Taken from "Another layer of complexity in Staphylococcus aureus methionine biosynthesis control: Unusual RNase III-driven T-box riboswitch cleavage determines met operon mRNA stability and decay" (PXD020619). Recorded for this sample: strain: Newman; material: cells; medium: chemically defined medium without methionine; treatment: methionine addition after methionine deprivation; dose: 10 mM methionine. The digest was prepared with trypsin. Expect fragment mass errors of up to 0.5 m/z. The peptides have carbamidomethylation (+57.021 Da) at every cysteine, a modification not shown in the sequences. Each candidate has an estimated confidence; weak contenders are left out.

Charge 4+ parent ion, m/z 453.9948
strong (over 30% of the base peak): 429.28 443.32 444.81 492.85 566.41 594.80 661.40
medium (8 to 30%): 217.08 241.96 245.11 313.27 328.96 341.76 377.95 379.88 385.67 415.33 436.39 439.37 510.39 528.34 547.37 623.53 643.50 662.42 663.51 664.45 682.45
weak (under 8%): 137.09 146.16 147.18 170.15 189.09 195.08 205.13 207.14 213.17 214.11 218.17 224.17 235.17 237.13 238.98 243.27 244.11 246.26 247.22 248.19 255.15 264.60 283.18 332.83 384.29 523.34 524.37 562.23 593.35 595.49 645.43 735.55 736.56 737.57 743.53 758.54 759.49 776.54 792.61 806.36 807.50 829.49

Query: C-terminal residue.
R (arginine).

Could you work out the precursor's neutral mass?
M = (m/z − 1.00728) × 4 = 1811.950 Da.

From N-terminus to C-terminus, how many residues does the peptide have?
It has 16 residues.

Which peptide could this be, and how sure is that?
1) GHFVSPGFVDVHVHLR(+10): 99%

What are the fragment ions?
429.28 is y11+++ | 492.85 is y8++ | 566.41 is y9++ | 443.32 is y7++ | 594.80 is y10++ | 528.34 is b5+ | 415.33 is b8++ | 643.50 is y11++ | 341.76 is b7++ | 664.45 is b7-H2O+ | 682.45 is b7+ | 510.39 is b5-H2O+ | 328.96 is y8+++ | 313.27 is b6++ | 758.54 is b14++ | 829.49 is b8+

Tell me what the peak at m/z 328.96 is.
The ion y8+++ gives the peak at m/z 328.96; it corresponds to the last 8 residues (VDVHVHLR), charge 3+.

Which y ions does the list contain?
y7, y8, y9, y10 and y11.

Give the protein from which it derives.
Dihydroorotase (pyrC, P65905), residues 47 to 62.